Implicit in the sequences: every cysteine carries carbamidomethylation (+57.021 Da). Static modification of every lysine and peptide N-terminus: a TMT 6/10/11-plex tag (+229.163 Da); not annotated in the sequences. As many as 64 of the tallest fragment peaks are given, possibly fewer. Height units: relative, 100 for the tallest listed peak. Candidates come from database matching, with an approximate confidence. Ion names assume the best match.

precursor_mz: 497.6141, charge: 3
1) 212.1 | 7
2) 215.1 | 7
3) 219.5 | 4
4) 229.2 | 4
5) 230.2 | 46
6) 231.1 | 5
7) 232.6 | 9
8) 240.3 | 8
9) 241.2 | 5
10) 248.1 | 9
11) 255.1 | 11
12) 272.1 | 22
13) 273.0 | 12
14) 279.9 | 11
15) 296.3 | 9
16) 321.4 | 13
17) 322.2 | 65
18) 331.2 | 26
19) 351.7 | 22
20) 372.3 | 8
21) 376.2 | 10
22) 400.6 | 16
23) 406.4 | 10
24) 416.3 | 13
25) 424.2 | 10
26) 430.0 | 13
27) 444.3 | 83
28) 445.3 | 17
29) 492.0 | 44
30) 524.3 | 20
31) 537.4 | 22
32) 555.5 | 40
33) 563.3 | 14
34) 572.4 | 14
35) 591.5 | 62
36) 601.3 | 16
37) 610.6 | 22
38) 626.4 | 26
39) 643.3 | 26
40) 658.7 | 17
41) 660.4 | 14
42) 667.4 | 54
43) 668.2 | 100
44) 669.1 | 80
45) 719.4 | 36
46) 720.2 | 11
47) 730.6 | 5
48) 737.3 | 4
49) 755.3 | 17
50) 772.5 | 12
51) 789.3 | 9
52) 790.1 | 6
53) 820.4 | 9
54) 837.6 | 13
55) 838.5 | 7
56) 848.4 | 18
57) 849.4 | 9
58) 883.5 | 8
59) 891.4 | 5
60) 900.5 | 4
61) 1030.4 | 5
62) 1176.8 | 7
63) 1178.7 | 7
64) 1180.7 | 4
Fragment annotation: 255.1 is y2-NH3 | 272.1 is y2 | 296.3 is b3^2+ | 322.2 is y6^2+ | 331.2 is b1 | 416.3 is a2 | 444.3 is b2 | 445.3 is b2 iso1 | 524.3 is y9^2+ | 563.3 is a3 | 591.5 is b3 | 601.3 is b9-H2O^2+ | 610.6 is b9^2+ | 643.3 is y6 | 658.7 is b10^2+ | 719.4 is b4 | 720.2 is b4 iso1 | 772.5 is y7 | 848.4 is b5 | 849.4 is b5 iso1 | 900.5 is y8 | 1030.4 is y9-NH3
Peptide call: TLFQEAGSRPR
Match confidence: very strong, 99%
Modified residues: only the fixed ones
Chemical formula: C62[13C]4H108N19[15N]O19
Monoisotopic mass: 1489.8204 Da
Explained intensity: 42%
Bond coverage: 7 of 10
From protein: Low-density lipoprotein receptor (Ldlr, P35951)
Residues: 510-520
Observed mass: 1489.820 Da
Stretches of unproven order: A6-R9

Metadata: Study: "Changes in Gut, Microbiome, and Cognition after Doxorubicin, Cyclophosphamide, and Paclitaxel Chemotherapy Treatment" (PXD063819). Organism(s): Mus musculus. Protein cleavage by trypsin. MS instrument: Orbitrap Eclipse. Fragment m/z values are accurate only to about 0.5.